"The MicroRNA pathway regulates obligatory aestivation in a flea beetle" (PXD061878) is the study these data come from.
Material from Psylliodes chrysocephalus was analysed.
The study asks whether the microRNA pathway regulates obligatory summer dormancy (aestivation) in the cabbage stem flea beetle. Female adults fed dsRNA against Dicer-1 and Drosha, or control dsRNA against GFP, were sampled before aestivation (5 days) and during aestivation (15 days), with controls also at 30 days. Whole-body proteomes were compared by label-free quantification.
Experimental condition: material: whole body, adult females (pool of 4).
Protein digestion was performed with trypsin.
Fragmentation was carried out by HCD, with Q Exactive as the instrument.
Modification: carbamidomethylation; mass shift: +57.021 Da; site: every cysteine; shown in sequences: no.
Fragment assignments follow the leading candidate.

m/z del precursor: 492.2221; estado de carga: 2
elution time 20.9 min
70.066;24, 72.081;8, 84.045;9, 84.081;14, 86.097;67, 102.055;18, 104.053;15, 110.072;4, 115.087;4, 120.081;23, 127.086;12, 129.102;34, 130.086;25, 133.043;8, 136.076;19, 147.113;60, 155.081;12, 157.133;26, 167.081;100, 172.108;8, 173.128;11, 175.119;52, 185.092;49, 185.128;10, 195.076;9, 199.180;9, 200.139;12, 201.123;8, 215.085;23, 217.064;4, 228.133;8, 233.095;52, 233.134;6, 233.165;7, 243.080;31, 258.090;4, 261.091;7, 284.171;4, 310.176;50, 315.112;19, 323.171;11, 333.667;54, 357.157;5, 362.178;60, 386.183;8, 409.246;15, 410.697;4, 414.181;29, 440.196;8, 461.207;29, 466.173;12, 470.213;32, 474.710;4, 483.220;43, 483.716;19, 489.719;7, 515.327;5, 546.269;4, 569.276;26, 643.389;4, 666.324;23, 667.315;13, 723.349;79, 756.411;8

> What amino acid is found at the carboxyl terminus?
Lysine, i.e. K.

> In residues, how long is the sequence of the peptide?
A total of 8 residues.

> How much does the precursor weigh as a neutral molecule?
982.430 Da; that is (m/z − 1.00728) times 2.

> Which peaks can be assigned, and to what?
147.113 y1, 310.176 y2, 409.246 y3, 569.276 y4, 666.324 y5, 333.667 y5(2+), 723.349 y6, 362.178 y6(2+), 261.091 b2, 129.102 y1-H2O, 130.086 y1-NH3, 243.080 b2-H2O, 102.055 a1, 233.095 a2, 483.220 precursor-H2O(2+), 127.086 GP-CO internal, 155.081 GP internal, 258.090 PC internal, 315.112 GPC internal, 357.157 PCV internal, 414.181 GPCV internal, 70.066 P immonium, 72.081 V immonium, 84.045 E-H2O immonium, 84.081 K-NH3 immonium, 104.053 M immonium, 133.043 C(cam) immonium, 136.076 Y immonium

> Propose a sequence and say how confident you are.
EMGPCVYK, 99%

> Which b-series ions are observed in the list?
b2.

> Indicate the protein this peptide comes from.
Proteasome subunit alpha type (PSYICH_LOCUS7971, A0A9P0CYB7), residues 146 to 153.

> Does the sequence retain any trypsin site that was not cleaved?
Missed sites: 0.

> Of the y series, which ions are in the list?
y1, y2, y3, y4, y5 and y6.